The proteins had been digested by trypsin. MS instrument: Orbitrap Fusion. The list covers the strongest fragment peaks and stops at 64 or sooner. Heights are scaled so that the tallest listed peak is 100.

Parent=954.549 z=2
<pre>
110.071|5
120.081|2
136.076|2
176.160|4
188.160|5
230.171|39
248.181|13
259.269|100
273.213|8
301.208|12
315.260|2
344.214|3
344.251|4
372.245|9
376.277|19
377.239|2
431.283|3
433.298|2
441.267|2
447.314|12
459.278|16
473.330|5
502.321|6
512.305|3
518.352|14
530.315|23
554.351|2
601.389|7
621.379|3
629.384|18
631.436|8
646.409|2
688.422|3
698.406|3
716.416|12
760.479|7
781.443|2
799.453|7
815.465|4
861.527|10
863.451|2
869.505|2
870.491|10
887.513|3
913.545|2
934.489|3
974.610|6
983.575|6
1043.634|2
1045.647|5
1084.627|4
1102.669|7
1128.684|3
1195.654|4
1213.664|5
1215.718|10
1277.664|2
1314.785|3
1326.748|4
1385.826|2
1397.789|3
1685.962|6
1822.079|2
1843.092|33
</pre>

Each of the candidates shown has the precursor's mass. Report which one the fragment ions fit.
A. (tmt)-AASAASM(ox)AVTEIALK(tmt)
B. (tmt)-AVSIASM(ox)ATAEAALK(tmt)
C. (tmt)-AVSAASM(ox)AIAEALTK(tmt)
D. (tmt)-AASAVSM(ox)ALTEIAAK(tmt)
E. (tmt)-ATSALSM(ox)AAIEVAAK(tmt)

Answer: D
b and y ions matched to peaks: 5 for A, 5 for B, 9 for C, 17 for D and 4 for E.

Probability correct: 99%
Marked peaks: 230.171 intact tag, 273.213 a1+, 301.208 b1+, 344.251 a2+, 372.245 b2+, 376.277 y1+, 431.283 a3+, 441.267 b3-H2O+, 447.314 y2+, 459.278 b3+, 502.321 a4+, 512.305 b4-H2O+, 518.352 y3+, 530.315 b4+, 601.389 a5+, 629.384 b5+, 631.436 y4+, 688.422 a6+, 698.406 b6-H2O+, 716.416 b6+, 760.479 y5+, 799.453 b7-CH4SO+, 861.527 y6+, 863.451 b7+, 870.491 b8-CH4SO+, 934.489 b8+, 974.610 y7+, 983.575 b9-CH4SO+, 1045.647 y8+, 1084.627 b10-CH4SO+, 1128.684 y9-CH4SO+, 1213.664 b11-CH4SO+, 1215.718 y10-CH4SO+, 1277.664 b11+, 1314.785 y11-CH4SO+, 1326.748 b12-CH4SO+, 1385.826 y12-CH4SO+, 1397.789 b13-CH4SO+